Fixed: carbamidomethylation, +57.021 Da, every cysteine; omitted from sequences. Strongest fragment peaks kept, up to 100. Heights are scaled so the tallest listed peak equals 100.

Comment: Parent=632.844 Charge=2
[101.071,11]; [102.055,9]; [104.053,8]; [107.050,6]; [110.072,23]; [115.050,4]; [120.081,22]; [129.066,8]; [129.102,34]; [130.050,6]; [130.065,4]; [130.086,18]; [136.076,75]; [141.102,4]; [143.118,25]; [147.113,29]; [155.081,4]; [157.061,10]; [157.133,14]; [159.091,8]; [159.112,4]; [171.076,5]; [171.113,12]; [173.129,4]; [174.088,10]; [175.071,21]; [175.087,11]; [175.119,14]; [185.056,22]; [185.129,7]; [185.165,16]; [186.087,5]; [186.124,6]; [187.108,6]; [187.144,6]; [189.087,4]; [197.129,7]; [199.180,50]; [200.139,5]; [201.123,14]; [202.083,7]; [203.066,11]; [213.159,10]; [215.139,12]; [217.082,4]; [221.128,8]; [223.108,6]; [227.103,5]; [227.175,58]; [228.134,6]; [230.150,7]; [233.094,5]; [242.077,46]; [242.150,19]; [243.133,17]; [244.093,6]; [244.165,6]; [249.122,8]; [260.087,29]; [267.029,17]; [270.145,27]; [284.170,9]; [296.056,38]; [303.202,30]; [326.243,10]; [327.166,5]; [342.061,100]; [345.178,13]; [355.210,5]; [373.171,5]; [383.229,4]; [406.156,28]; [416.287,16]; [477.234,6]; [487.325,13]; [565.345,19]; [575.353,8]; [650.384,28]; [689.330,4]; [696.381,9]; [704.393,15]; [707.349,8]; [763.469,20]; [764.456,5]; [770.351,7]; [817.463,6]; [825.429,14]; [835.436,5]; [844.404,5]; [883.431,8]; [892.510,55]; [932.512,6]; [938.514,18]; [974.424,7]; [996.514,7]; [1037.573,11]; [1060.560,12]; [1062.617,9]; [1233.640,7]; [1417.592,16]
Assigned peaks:
147.113  y1
303.202  y3
416.287  y4
487.325  y5
650.384  y6
763.469  y7
892.510  y8
1062.617  y10
203.066  b2
260.087  b3
373.171  b4
129.102  y1-18
130.086  y1-17
185.056  b2-18
242.077  b3-18
175.071  a2
345.178  a4
242.150  int AIG
477.234  int ELYA
102.055  immonium E
136.076  immonium Y
Likeliest peptide: DSGIELYAIGVK 99%
Modified residues: none
Molecular formula: C57H93N13O19
Calculated monoisotopic mass: 1263.6711 Da
Intensity explained: 35%
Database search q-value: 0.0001
Source protein: Collagen alpha-1(XII) chain (col12a1b, A0A8M6YUY1)
Organism: Danio rerio
Observed mass: 1263.673 Da

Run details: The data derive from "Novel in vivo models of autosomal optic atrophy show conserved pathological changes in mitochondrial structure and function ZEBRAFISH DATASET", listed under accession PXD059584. Organism(s): Danio rerio. The study tests how loss of Opa1, the gene behind autosomal optic atrophy, affects mitochondrial proteins in vivo, using zebrafish opa1 crispant larvae. Heads of opa1 crispant and buffer-injected control larvae at about 123 hours post fertilisation were compared by label-free proteomics. Sample details: material: larval heads. Digestion of the proteins employed trypsin. The mass spectrometer used for acquisition was Q Exactive. Charge deconvolution was applied to those fragments whose charge was readable.